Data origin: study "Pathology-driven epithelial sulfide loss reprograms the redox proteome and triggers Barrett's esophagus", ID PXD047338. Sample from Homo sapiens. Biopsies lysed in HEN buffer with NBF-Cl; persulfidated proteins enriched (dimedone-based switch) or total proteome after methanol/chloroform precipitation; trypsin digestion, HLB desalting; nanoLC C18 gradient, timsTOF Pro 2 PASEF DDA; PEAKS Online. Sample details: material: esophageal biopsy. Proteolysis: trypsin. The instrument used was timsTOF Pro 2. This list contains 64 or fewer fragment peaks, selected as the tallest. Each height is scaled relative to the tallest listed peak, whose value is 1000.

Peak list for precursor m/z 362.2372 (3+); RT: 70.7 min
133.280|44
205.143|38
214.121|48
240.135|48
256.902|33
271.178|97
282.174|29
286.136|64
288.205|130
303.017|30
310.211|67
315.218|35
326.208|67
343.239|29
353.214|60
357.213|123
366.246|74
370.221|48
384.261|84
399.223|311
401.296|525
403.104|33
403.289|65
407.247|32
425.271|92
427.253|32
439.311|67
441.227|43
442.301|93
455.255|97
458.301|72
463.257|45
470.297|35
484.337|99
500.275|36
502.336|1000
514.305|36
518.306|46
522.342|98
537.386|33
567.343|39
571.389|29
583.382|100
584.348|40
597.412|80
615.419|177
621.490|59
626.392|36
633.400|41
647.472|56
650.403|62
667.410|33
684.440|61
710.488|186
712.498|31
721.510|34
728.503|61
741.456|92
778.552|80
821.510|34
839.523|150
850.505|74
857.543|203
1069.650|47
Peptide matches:
- VKELLTLIR (very high)
Chemical formula: C50H93N13O13 | Theoretical neutral mass: 1083.7016 Da | Precursor mass error: -10.9 ppm | Explained intensity: 41% | Bonds covered: 5 of 8 | From protein: Peroxisomal acyl-coenzyme A oxidase 1 (ACOX1, Q15067) | Neutral mass: 1083.690 Da
Interpreted peaks:
133.280|44 ?
205.143|38 ?
214.121|48 ?
240.135|48 ?
256.902|33 ?
271.178|97 y2-NH3
282.174|29 ?
286.136|64 ?
288.205|130 y2
303.017|30 ?
310.211|67 ?
315.218|35 ?
326.208|67 ?
343.239|29 ?
353.214|60 ?
357.213|123 b3
366.246|74 ?
370.221|48 ?
384.261|84 y3-NH3
399.223|311 ?
401.296|525 ?
403.104|33 ?
403.289|65 ?
407.247|32 ?
425.271|92 ?
427.253|32 ?
439.311|67 ?
441.227|43 ?
442.301|93 a4
455.255|97 ?
458.301|72 ?
463.257|45 ?
470.297|35 b4
484.337|99 ?
500.275|36 ?
502.336|1000 y4
514.305|36 ?
518.306|46 ?
522.342|98 ?
537.386|33 ?
567.343|39 ?
571.389|29 ?
583.382|100 b5
584.348|40 ?
597.412|80 y5-H2O
615.419|177 y5
621.490|59 ?
626.392|36 ?
633.400|41 ?
647.472|56 ?
650.403|62 ?
667.410|33 ?
684.440|61 ?
710.488|186 y6-H2O
712.498|31 ?
721.510|34 ?
728.503|61 y6
741.456|92 ?
778.552|80 ?
821.510|34 ?
839.523|150 ?
850.505|74 ?
857.543|203 y7
1069.650|47 ?